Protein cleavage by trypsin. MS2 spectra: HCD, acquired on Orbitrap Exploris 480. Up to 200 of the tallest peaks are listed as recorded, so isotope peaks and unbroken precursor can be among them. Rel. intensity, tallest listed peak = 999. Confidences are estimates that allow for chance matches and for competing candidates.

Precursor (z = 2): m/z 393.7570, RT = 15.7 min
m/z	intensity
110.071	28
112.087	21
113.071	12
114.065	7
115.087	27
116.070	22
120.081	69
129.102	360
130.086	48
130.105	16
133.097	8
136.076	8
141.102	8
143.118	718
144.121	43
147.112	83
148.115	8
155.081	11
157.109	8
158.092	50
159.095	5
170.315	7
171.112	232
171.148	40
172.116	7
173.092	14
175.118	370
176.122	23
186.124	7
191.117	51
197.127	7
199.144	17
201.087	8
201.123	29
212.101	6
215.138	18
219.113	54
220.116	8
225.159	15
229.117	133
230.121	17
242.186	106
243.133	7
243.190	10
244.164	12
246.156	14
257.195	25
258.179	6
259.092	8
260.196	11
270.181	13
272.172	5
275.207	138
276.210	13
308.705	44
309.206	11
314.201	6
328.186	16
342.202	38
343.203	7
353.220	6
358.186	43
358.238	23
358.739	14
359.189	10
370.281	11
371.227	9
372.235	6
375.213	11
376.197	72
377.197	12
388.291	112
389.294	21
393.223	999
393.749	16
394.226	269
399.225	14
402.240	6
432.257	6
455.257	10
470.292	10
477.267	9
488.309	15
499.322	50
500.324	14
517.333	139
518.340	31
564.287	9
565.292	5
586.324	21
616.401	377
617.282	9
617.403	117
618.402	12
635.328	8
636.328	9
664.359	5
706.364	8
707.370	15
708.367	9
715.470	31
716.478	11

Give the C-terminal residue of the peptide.
Lysine, i.e. K.

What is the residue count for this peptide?
A total of 7 residues.

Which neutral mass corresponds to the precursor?
The expression (m/z − 1.00728) × 2 evaluates to 785.499 Da.

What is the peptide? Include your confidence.
#1 AVVEIKK - 99%

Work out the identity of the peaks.
- 129.102: y(1)-H2O
- 130.086: y(1)-NH3
- 130.105: y(1)-H2O isotope
- 143.118: a(2)
- 144.121: a(2) isotope
- 147.112: y(1)
- 148.115: y(1) isotope
- 171.112: b(2)
- 171.148: int. VV-CO
- 172.116: b(2) isotope
- 199.144: int. VV
- 201.123: int. VE-CO
- 215.138: int. EI-CO
- 229.117: int. VE
- 230.121: int. VE isotope
- 242.186: a(3)
- 243.133: int. EI
- 243.190: a(3) isotope
- 257.195: y(2)-H2O
- 258.179: y(2)-NH3
- 270.181: b(3)
- 275.207: y(2)
- 276.210: y(2) isotope
- 308.705: y(5) 2+
- 309.206: y(5) 2+ isotope
- 328.186: int. VVE
- 342.202: int. VEI
- 343.203: int. VEI isotope
- 358.238: y(6) 2+
- 358.739: y(6) 2+ isotope
- 370.281: y(3)-H2O
- 371.227: a(4)
- 388.291: y(3)
- 389.294: y(3) isotope
- 399.225: b(4)
- 499.322: y(4)-H2O
- 500.324: y(4)-H2O isotope
- 517.333: y(4)
- 518.340: y(4) isotope
- 616.401: y(5)
- 617.403: y(5) isotope
- 618.402: y(5) 2nd isotope
- 715.470: y(6)
- 716.478: y(6) isotope

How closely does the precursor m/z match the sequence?
The calculated m/z equals 393.7578; accordingly, the error equals -2.1 ppm.